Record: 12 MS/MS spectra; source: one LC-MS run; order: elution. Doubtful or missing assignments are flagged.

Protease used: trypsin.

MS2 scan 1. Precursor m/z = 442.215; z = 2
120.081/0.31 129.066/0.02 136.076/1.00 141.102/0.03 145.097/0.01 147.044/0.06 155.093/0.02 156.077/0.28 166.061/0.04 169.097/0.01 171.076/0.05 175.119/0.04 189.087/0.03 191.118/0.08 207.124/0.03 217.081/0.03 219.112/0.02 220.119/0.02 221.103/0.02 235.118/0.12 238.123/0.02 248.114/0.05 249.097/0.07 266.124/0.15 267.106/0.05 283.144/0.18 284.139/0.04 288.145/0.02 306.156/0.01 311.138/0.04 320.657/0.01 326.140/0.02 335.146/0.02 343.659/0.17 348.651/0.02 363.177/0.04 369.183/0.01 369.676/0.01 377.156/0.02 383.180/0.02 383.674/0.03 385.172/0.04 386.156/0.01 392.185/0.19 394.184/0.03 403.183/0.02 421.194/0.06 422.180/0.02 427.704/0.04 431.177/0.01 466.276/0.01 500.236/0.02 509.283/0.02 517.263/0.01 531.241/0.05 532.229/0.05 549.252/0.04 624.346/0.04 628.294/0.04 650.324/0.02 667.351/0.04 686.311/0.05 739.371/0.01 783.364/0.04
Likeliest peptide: no confident match

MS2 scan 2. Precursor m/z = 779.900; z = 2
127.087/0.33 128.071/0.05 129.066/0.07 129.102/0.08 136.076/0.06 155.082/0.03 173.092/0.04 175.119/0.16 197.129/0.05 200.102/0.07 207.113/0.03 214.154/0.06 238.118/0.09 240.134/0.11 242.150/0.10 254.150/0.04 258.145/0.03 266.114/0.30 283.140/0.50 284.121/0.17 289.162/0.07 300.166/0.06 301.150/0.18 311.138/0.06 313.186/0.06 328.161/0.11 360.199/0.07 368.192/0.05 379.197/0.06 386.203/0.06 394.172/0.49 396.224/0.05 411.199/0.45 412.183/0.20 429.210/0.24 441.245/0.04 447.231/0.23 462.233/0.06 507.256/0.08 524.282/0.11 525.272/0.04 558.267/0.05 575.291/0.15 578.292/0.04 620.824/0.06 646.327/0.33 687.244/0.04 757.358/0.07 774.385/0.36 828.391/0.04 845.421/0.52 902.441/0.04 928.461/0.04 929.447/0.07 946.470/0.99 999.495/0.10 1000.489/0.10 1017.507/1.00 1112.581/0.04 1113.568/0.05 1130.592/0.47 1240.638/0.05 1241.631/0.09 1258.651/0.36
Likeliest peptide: EK[+43.0058]QLATAQAQSANR (prob. 85%)
Calculated mass: 1557.7859 Da | Backbone bonds with an ion: 12 of 13 | Taxon: Salpingoeca rosetta
Fragment ions: 155.08 AT-H2O internal, 173.09 AT internal, 175.12 y1, 200.10 AQ internal, 214.15 QL-CO internal, 242.15 QL internal, 283.14 b2-H2O, 284.12 b2-NH3, 289.16 y2, 300.17 K[+43.0058]Q internal, 301.15 b2, 313.19 QLA internal, 328.16 QAQ internal, 360.20 y3, 411.20 b3-H2O, 412.18 b3-NH3, 429.21 b3, 447.23 y4, 524.28 b4-H2O, 525.27 b4-NH3, 558.27 y5-NH3, 575.29 y5, 620.82 y12-H2O(2+), 646.33 y6, 757.36 y7-NH3, 774.39 y7, 828.39 y8-NH3, 845.42 y8, 928.46 y9-H2O, 929.45 y9-NH3, 946.47 y9, 999.50 y10-H2O, 1000.49 y10-NH3, 1017.51 y10, 1113.57 y11-NH3, 1130.59 y11, 1240.64 y12-H2O, 1241.63 y12-NH3, 1258.65 y12

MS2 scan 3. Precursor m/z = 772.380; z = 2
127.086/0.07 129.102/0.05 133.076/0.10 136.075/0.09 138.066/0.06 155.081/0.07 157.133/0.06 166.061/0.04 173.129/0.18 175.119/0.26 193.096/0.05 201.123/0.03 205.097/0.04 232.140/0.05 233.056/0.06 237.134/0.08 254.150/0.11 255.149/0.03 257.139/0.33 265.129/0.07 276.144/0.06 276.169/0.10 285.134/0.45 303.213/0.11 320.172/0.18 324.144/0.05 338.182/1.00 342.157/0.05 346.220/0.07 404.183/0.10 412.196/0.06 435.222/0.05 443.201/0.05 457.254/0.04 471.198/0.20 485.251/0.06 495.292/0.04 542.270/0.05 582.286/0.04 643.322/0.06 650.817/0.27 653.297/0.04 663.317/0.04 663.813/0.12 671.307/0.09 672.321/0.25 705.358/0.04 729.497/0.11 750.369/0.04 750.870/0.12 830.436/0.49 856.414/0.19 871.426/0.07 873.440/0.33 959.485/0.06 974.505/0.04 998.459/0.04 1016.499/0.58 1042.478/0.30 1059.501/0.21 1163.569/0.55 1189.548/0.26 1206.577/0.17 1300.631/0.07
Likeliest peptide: TVHFGEPTAEEK[+43.0058]R (prob. 85%)
Calculated mass: 1542.7427 Da | Backbone bonds with an ion: 7 of 12 | Taxon: Salpingoeca rosetta
Fragment ions: 173.13 a2, 175.12 y1, 201.12 b2, 205.10 FG internal, 237.13 VH internal, 257.14 HF-CO internal, 285.13 HF internal, 320.17 b3-H2O, 338.18 b3, 342.16 HFG internal, 346.22 y2, 457.25 y3-H2O, 471.20 HFGE internal, 485.25 b4, 542.27 b5, 643.32 a6, 653.30 b6-H2O, 663.32 y11-H2O(2+), 663.81 y11-NH3(2+), 671.31 b6, 672.32 y11(2+), 856.41 y7-NH3, 873.44 y7, 1042.48 y9-NH3, 1059.50 y9, 1189.55 y10-NH3, 1206.58 y10

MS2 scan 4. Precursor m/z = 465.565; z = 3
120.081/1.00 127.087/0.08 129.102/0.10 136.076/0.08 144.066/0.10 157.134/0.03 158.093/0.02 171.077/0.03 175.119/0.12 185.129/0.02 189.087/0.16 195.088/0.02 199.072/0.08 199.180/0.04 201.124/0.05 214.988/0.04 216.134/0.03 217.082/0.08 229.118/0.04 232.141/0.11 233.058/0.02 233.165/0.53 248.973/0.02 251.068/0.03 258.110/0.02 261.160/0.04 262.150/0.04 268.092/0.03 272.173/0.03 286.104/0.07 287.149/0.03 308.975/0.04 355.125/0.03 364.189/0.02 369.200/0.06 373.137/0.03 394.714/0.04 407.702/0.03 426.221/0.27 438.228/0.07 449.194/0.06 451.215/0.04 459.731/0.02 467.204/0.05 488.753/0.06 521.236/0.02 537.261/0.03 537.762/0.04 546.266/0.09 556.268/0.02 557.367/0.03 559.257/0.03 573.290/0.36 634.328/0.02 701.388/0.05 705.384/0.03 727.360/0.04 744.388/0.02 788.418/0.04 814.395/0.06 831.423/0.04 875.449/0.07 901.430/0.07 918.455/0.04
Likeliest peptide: unknown

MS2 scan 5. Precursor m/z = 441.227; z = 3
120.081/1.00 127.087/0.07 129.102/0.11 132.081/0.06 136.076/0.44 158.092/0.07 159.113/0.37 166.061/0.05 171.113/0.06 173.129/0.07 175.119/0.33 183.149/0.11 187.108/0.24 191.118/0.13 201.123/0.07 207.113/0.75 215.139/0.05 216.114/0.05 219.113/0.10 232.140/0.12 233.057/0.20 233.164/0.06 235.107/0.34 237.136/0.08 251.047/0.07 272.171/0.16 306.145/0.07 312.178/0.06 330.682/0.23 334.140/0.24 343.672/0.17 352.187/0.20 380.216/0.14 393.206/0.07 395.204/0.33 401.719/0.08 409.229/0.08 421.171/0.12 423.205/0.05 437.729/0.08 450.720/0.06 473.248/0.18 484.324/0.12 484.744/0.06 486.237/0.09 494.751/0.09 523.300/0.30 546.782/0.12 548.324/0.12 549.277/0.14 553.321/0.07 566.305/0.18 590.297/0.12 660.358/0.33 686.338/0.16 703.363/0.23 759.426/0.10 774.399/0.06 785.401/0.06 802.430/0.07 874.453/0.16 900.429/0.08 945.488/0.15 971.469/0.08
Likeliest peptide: unknown

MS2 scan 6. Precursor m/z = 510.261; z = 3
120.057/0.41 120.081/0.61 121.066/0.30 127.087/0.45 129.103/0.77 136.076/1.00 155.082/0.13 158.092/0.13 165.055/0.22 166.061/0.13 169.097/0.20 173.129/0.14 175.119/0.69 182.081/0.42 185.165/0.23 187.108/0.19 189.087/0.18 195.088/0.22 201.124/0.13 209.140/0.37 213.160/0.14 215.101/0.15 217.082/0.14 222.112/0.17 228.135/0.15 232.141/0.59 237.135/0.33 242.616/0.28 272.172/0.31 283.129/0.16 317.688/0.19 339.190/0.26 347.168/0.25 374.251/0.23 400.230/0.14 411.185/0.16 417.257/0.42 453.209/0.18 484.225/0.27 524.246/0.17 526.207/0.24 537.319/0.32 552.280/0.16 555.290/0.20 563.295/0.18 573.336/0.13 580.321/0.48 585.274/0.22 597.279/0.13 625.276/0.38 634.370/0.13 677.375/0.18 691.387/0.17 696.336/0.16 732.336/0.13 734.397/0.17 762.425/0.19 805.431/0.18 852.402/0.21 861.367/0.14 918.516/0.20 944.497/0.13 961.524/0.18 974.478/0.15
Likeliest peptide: VDCLHGVAGPYAK[+43.0058]R (prob. 40%)
Fragment ions: 136.08 Imm-Y, 158.09 y1-NH3, 175.12 y1, 187.11 a2, 215.10 b2, 228.14 GVA internal, 339.19 y5(2+), 400.23 y3-NH3, 417.26 y3, 563.30 y4-NH3, 580.32 y4, 597.28 a6, 625.28 b6, 677.38 y5, 734.40 y6, 805.43 y7, 852.40 b9, 944.50 y9-NH3, 961.52 y9

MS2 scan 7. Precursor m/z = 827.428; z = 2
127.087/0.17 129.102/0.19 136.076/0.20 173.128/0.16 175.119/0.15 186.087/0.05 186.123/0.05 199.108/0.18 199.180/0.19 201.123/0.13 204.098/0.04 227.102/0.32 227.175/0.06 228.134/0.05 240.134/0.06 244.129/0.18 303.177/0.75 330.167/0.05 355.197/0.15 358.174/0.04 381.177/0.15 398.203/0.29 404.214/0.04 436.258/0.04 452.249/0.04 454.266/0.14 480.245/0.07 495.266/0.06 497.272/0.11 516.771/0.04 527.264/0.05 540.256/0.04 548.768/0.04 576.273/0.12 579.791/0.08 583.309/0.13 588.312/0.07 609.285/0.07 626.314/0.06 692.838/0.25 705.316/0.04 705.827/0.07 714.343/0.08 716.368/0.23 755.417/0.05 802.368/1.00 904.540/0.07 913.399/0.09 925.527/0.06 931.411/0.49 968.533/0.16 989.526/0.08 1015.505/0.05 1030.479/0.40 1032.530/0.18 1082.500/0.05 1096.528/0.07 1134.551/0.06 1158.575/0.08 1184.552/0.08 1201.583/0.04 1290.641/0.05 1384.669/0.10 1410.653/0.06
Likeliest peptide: LLPEK[+43.0058]VEPESADQR (prob. 55%) / [+43.0058]-LLPEKVEPESADQR (prob. 25%)
Fragment ions (first sequence): 175.12 y1, 199.11 PE-CO internal, 199.18 a2, 227.10 PE internal, 227.18 b2, 303.18 y2, 398.20 PEK[+43.0058] internal, 497.27 PEK[+43.0058]V internal, 576.27 y5, 583.31 b10(2+), 626.31 PEK[+43.0058]VE internal, 705.32 y6, 705.83 y12-NH3(2+), 714.34 y12(2+), 802.37 y7, 913.40 y8-H2O, 931.41 y8, 1030.48 y9, 1184.55 y10-NH3, 1201.58 y10, 1410.65 y12-NH3

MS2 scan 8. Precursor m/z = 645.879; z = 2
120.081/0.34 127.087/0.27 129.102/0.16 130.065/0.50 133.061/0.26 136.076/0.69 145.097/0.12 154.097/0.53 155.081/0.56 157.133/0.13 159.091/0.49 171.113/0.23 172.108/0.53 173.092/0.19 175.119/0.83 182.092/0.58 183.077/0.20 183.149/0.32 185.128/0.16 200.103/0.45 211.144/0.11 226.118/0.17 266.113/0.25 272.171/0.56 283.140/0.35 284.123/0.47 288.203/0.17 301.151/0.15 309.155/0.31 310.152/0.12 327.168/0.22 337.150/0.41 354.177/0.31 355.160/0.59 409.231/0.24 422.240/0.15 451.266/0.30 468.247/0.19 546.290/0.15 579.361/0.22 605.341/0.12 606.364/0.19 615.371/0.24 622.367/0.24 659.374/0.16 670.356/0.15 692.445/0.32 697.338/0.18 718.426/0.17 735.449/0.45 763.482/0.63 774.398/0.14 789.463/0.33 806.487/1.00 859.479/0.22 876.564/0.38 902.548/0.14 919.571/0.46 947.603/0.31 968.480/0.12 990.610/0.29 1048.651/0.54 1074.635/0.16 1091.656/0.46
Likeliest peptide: QATALALK[+43.0058]YIR (prob. 90%)
Calculated mass: 1289.7456 Da | Backbone bonds with an ion: 9 of 10 | Taxon: Salpingoeca rosetta
Fragment ions: 136.08 Imm-Y, 145.10 AT-CO internal, 155.08 AT-H2O internal, 157.13 AL-CO internal, 172.11 a2, 173.09 AT internal, 175.12 y1, 182.09 b2-H2O, 183.08 b2-NH3, 185.13 AL internal, 200.10 b2, 283.14 b3-H2O, 284.12 b3-NH3, 288.20 y2, 301.15 b3, 354.18 b4-H2O, 355.16 b4-NH3, 451.27 y3, 468.25 b5-NH3, 605.34 y4-NH3, 622.37 y4, 718.43 y5-NH3, 735.45 y5, 789.46 y6-NH3, 806.49 y6, 902.55 y7-NH3, 919.57 y7, 990.61 y8, 1074.64 y9-NH3, 1091.66 y9

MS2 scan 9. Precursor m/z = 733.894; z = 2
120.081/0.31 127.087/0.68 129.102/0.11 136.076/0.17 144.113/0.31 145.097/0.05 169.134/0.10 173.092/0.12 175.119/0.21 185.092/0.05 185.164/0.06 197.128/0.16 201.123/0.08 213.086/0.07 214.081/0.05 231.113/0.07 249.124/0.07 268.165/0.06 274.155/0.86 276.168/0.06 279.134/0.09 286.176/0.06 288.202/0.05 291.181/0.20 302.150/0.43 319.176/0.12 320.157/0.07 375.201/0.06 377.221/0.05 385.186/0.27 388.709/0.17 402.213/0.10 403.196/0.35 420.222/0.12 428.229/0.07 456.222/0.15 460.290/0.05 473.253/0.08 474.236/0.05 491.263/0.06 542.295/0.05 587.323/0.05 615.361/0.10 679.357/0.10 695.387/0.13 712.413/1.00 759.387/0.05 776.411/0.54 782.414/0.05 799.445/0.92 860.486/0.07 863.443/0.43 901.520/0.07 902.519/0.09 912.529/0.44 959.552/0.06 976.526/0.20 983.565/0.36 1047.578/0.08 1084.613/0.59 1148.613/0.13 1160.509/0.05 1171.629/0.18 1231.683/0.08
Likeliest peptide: K[+43.0058]FTALSPPLFM[+15.9949]R (prob. 90%)
Calculated mass: 1465.7752 Da | Backbone bonds with an ion: 7 of 11 | Taxon: Salpingoeca rosetta
Fragment ions: 120.08 Imm-F, 144.11 a1, 175.12 y1, 268.17 TAL-H2O internal, 286.18 TAL internal, 291.18 a2, 302.15 b2-NH3, 319.18 b2, 388.71 y6(2+), 402.21 b3-H2O, 403.20 b3-NH3, 420.22 b3, 473.25 b4-H2O, 474.24 b4-NH3, 491.26 b4, 587.32 b5-NH3, 615.36 y5-CH4SO, 679.36 y5, 712.41 y6-CH4SO, 759.39 y6-NH3, 776.41 y6, 799.45 y7-CH4SO, 863.44 y7, 912.53 y8-CH4SO, 976.53 y8, 983.57 y9-CH4SO, 1084.61 y10-CH4SO, 1148.61 y10, 1231.68 y11-CH4SO

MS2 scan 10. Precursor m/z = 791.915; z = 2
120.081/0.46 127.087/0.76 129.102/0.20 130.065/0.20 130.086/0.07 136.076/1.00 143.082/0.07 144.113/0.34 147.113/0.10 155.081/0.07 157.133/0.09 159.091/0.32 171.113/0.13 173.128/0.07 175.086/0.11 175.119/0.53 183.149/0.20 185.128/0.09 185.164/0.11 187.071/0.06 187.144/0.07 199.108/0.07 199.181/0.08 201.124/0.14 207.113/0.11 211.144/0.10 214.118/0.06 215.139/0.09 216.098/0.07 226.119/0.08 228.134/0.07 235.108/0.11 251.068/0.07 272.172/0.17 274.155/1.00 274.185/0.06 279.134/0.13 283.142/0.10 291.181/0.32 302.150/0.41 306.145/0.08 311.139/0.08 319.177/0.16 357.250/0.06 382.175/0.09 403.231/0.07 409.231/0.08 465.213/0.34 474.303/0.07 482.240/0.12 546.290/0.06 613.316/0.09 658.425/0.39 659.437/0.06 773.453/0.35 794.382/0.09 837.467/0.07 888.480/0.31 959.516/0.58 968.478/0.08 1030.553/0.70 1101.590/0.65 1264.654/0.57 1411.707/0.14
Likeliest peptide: K[+43.0058]FYAAADDALSLVR (prob. 80%) / [+43.0058]-KFYAAADDALSLVR (prob. 10%)
Taxon: Salpingoeca rosetta
Fragment ions (first sequence): 120.08 Imm-F, 136.08 Imm-Y, 143.08 AA internal, 144.11 a1, 157.13 AL-CO internal, 173.13 LS-CO internal, 175.12 y1, 185.13 AL internal, 187.07 AD internal, 201.12 LS internal, 207.11 YA-CO internal, 214.12 AAA internal, 235.11 YA internal, 274.19 y2, 283.14 FY-CO internal, 291.18 a2, 302.15 b2-NH3, 306.15 YAA internal, 311.14 FY internal, 319.18 b2, 382.18 FYA internal, 465.21 b3-NH3, 474.30 y4, 482.24 b3, 658.43 y6, 773.45 y7, 888.48 y8, 959.52 y9, 1030.55 y10, 1101.59 y11, 1264.65 y12

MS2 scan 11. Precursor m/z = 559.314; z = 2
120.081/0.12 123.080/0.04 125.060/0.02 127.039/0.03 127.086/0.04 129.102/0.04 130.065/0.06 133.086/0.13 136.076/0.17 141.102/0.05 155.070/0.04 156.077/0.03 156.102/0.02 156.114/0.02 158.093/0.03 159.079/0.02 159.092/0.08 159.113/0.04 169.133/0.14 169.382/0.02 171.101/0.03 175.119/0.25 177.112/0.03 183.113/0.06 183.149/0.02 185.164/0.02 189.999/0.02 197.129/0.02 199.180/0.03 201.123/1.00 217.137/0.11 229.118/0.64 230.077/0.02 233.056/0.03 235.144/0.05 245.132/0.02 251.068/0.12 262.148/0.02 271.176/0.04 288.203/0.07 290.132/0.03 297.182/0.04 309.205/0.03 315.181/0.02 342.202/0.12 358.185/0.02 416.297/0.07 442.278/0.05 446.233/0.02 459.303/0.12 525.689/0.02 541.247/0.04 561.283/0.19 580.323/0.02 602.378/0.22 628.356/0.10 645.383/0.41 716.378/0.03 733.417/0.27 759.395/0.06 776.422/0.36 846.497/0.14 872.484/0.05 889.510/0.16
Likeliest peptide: DLLMWK[+43.0058]IR (prob. 90%)
Calculated mass: 1116.6114 Da | Backbone bonds with an ion: 6 of 7 | Taxon: Salpingoeca rosetta
Fragment ions: 158.09 y1-NH3, 159.09 Imm-W, 175.12 y1, 201.12 a2, 217.14 LM-CO internal, 229.12 b2, 245.13 LM internal, 271.18 y2-NH3, 288.20 y2, 342.20 b3, 358.19 WK[+43.0058] internal, 442.28 y3-NH3, 459.30 y3, 628.36 y4-NH3, 645.38 y4, 759.40 y5-NH3, 776.42 y5, 872.48 y6-NH3, 889.51 y6

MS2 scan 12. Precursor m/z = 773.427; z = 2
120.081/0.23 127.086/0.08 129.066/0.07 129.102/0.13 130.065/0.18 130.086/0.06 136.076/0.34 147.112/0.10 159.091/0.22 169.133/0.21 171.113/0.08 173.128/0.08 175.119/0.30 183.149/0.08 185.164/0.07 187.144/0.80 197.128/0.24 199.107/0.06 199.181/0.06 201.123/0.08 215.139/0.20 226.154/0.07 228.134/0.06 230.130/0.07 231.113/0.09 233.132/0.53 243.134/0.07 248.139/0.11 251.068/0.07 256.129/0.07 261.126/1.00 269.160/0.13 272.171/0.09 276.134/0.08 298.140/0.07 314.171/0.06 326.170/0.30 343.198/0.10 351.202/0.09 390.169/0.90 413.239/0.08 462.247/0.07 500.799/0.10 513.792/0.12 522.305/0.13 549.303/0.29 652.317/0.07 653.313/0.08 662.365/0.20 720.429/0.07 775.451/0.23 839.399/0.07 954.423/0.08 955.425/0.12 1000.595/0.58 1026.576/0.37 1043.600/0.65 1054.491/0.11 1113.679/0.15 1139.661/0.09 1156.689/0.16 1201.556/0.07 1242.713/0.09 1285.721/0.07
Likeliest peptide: M[+15.9949]LELPK[+43.0058]LTVCALR (prob. 40%)
Fragment ions: 173.13 TV-CO internal, 175.12 y1, 187.14 LT-CO internal, 197.13 b2-CH4SO, 201.12 TV internal, 215.14 LT internal, 233.13 a2, 243.13 LE internal, 261.13 b2, 269.16 PK[+43.0058] internal, 326.17 b3-CH4SO, 390.17 b3, 462.25 y4, 513.79 y9-NH3(2+), 522.31 y9(2+), 662.37 y6, 775.45 y7, 1026.58 y9-NH3, 1043.60 y9, 1139.66 y10-NH3, 1156.69 y10, 1285.72 y11